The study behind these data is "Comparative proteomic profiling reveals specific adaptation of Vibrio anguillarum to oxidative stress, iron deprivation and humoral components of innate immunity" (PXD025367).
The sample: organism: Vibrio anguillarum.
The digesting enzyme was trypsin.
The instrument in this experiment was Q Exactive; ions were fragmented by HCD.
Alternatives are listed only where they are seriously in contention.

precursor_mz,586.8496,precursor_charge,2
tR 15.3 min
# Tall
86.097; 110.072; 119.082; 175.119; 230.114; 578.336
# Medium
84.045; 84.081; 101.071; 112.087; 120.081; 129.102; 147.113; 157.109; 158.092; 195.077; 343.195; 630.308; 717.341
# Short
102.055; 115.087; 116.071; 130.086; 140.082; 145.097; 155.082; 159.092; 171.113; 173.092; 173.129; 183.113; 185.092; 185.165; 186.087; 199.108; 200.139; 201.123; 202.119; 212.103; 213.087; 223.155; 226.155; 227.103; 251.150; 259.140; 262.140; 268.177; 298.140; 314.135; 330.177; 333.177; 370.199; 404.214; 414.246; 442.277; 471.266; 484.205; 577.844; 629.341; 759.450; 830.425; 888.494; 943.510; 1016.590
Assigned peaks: 175.119 = y1+ +R | 759.450 = y6+ | 888.494 = y7+ +E | 1016.590 = y8+ +K | 414.246 = b3+ +RKE | 157.109 = y1-H2O+ | 158.092 = y1-NH3+ | 259.140 = y2-NH3+ | 330.177 = y3-NH3+ | 442.277 = y4-H2O+ | 629.341 = y5-NH3+ | 268.177 = b2-NH3+ | 577.844 = precursor-H2O++ | 578.336 = precursor-NH3++ | 84.045 = imm E-H2O | 84.081 = imm K-NH3 | 86.097 = imm L/I | 102.055 = imm E | 112.087 = imm R-NH3 | 159.092 = imm W
Shortlist:
1) RKEIWLATR - 99%
Chemical formula: C53H89N17O13 | Calculated monoisotopic mass: 1171.6826 Da | Error: +1.8 ppm | Cleavages seen: 4 of 8 | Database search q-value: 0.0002 | Order taken from the database: I4-T8